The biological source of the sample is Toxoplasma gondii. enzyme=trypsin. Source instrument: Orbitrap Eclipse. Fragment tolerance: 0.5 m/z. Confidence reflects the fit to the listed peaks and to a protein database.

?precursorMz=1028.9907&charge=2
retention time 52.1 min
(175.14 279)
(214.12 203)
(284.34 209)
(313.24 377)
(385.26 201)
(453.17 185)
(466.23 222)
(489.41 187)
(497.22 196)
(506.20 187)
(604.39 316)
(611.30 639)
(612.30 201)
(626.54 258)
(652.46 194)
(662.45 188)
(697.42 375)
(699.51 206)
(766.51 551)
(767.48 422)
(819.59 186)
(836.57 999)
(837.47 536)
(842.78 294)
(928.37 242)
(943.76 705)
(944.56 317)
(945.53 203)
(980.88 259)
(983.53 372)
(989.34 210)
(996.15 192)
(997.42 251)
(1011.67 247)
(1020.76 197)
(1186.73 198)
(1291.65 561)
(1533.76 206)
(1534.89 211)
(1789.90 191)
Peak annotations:
284.34 → y2
385.26 → y3
611.30 → y5
836.57 → y8
983.53 → y9
1533.76 → y15
943.76 → y19++
453.17 → b6
497.22 → y4-NH3
506.20 → b7-H2O
612.30 → y5 M+1
837.47 → y8 M+1
1534.89 → y15 M+1
Possible peptides:
- GGGPPSAGSTFASFPGAPETHK (confidence 90%)
PTMs: none | Formula: C91H133N25O30 | Calculated monoisotopic mass: 2055.9650 Da | Intensity explained: 40% | Backbone bonds with an ion: 8 of 21 | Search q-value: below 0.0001 | Source protein: Uncharacterized protein (TGME49_319900, S8F9P9) | Protein's organism: Toxoplasma gondii